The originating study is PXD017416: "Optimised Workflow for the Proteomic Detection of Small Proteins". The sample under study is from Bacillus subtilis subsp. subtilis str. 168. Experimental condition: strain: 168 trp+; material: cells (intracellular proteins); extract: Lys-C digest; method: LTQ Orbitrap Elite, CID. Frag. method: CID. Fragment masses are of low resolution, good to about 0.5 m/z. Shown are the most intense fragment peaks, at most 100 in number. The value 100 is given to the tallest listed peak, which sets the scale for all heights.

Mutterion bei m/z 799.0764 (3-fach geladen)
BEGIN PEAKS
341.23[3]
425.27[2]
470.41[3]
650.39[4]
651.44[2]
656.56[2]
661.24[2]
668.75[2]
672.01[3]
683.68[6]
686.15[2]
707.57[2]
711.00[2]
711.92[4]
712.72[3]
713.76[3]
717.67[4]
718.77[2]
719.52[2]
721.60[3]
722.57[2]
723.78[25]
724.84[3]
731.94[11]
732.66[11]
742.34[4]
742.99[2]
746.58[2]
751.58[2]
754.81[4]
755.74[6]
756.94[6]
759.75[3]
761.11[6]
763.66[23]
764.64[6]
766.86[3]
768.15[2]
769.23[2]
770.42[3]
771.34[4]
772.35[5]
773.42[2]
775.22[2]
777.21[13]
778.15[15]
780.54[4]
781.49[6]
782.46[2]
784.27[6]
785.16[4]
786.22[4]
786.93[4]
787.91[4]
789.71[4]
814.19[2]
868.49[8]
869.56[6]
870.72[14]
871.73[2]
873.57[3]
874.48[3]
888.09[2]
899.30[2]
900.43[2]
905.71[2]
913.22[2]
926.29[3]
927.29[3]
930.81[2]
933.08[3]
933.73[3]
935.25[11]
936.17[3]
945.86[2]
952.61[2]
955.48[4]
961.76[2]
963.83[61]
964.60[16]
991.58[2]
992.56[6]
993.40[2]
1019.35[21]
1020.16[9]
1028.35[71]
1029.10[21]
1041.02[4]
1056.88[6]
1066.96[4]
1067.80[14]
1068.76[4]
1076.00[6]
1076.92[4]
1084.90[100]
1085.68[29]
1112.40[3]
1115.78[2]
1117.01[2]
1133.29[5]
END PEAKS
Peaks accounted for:
ion	m/z
y6	650.39
y7 +I	763.66
y13++	731.94
y15++ +NY	870.72
y16++ +E	935.25
y17++ +G	963.83
y19++ +IE	1084.90
b3 +[+57.0215]-GLI	341.23
b7	770.42
y19+++ or y13-NH3++	723.78
y18-H2O++ or y18-NH3++	1019.35
y18++ or y9	1028.35
y7 M+1	764.64
What it could be:
1) [+57.0215]-GLIEGENYPHLSQHIGEFLGK | 65%
Observed mass: 2394.207 Da